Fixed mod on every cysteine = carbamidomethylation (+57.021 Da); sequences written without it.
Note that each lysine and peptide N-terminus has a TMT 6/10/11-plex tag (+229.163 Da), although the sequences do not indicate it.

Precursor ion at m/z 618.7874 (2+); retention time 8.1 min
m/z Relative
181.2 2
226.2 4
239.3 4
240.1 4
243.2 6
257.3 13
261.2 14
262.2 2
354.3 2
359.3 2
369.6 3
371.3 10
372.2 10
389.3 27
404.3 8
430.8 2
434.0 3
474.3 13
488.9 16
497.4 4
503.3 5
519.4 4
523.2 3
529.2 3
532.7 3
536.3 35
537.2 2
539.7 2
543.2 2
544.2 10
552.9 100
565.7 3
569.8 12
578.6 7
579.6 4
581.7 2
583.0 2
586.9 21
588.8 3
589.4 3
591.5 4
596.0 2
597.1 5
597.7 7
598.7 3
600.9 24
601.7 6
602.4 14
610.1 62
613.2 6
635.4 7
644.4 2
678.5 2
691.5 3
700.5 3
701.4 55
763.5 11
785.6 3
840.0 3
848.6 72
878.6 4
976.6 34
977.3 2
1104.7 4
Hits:
  EDQVM(ox)QQN (confident, 99%)
Error: -4.2 ppm | Share of listed intensity explained: 53% | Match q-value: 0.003 | Specificity: one end was not made by the enzyme
Annotated peaks: 848.6 = b5, 610.1 = prec-H2O^2+, 701.4 = b4, 536.3 = y4, 976.6 = b6, 389.3 = y3, 602.4 = b3, 261.2 = y2, 474.3 = b2, 763.5 = y6, 371.3 = y3-H2O, 635.4 = y5, 243.2 = y2-H2O, 1104.7 = b7, 519.4 = y4-NH3, 878.6 = y7, 537.2 = y4 isotope, 359.3 = b1

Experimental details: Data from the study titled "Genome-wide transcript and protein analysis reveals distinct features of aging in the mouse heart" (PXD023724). The sample comes from Mus musculus. Recorded for this sample: strain: Diversity Outbred; material: heart; mixed in run: 10 mice of ages 6, 12 and 18 months, both sexes. Peptides were produced with trypsin as the protease. Instrument and fragmentation method: Orbitrap Fusion, CID. Fragment tolerance: 0.5 m/z.